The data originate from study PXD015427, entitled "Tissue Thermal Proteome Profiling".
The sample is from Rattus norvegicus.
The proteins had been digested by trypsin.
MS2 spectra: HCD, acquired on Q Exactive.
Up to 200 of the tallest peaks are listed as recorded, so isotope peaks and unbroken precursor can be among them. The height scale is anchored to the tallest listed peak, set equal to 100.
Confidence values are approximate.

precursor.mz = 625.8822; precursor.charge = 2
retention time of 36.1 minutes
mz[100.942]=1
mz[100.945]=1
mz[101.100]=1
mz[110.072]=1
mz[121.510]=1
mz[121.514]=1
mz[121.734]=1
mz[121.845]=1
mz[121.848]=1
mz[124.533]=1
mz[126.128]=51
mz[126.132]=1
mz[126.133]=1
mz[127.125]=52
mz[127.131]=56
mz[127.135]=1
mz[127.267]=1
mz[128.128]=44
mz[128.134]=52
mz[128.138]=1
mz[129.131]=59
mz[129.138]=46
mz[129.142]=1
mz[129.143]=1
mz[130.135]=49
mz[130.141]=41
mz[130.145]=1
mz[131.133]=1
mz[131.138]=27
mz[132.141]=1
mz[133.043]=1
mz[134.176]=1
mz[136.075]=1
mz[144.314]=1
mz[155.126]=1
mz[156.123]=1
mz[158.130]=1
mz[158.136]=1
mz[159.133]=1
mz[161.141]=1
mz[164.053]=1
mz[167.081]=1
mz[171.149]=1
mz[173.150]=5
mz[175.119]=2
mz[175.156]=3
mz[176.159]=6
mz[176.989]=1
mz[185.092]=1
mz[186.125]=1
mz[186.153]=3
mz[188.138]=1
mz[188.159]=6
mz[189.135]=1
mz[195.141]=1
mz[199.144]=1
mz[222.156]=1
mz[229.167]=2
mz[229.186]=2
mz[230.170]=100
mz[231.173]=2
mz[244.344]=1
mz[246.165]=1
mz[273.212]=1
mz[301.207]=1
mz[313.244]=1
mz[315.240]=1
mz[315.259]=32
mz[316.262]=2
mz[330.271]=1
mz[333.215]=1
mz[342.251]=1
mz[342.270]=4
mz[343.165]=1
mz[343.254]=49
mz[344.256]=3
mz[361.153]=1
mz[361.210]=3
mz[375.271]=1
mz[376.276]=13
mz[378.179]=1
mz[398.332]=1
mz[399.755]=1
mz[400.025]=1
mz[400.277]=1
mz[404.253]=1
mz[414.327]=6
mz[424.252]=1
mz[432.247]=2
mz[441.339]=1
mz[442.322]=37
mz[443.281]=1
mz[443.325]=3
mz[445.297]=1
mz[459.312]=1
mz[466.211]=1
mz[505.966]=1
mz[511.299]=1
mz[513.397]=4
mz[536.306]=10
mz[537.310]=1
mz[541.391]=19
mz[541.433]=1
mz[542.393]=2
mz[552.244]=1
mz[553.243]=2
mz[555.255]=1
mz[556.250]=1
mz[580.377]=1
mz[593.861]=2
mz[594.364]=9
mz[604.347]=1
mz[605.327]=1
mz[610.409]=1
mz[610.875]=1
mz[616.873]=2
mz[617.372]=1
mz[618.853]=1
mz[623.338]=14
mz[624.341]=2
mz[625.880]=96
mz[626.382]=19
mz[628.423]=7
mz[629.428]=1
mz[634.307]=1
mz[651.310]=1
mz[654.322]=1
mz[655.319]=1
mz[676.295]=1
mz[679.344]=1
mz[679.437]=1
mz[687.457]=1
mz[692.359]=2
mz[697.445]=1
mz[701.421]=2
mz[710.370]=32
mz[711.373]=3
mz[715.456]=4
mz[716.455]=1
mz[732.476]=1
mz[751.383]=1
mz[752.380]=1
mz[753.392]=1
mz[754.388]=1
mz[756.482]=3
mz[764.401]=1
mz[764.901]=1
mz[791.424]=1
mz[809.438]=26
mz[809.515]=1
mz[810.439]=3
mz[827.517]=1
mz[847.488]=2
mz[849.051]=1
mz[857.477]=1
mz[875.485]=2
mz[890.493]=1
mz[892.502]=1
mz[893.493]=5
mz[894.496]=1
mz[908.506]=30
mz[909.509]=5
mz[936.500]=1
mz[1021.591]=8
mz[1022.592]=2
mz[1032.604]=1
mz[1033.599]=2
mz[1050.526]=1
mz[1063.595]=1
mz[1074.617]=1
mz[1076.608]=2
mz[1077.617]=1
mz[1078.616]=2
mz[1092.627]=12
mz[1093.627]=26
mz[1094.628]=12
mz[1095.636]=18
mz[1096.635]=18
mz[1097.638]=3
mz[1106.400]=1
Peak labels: y1 +K[TMT6plex] (376.28); y2 +C[Carbamidomethyl] (536.31); y3 +S (623.34); y4 +S (710.37); y5 +V (809.44); y6 +V (908.51); b1 +[TMT6plex]-I (343.25); b2 +V (442.32); b3 +V (541.39); b4 +S (628.42); b5 +S (715.46); b6 +C[Carbamidomethyl] (875.49); y3-H2O (605.33); y4-H2O (692.36); y5-H2O (791.42); y6-H2O (890.49); b4-H2O (610.41); b5-H2O (697.45); b6-H2O (857.48); a1 (315.26); a2 (414.33); a3 (513.40); a5 (687.46); a6 (847.49); parent-H2O++ (616.87); parent++ (625.88); int. VV-CO (171.15); int. VV (199.14); imm(C(cam)) (133.04); intact tag (230.17); reporter (126.13); reporter (126.13); reporter (126.13); reporter (127.13); reporter (127.13); reporter (127.14); reporter (128.13); reporter (128.13); reporter (128.14); reporter (129.13); reporter (129.14); reporter (129.14); reporter (129.14); reporter (130.14); reporter (130.14); reporter (130.15); reporter (131.13); reporter (131.14); reporter isotope (132.14); intact tag isotope (231.17); a1 isotope (316.26); b1 isotope (344.26); b2 isotope (443.33); y2 isotope (537.31); b3 isotope (542.39); parent-H2O++ isotope (617.37); y3 isotope (624.34); parent++ isotope (626.38); b4 isotope (629.43); y4 isotope (711.37); b5 isotope (716.46); y5 isotope (810.44); y6 isotope (909.51)
Assignment: [TMT6plex]-IVVSSC[Carbamidomethyl]K[TMT6plex]
Probability correct: 0.99
Not ruled out: none in contention
PTMs: a TMT 6/10/11-plex tag on the N-terminus, carbamidomethylation on C6 and a TMT 6/10/11-plex tag on K7; Formula: C49[13C]8H101N11[15N]2O15S; Theoretical neutral mass: 1249.7470 Da; Precursor mass error: +2.3 ppm; Matched intensity: 83%; Backbone bonds with an ion: 6 of 6; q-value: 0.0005; From protein: NEDD1 gamma-tubulin ring complex targeting factor (Nedd1, A0ABK0L1L0); Taxon: Rattus norvegicus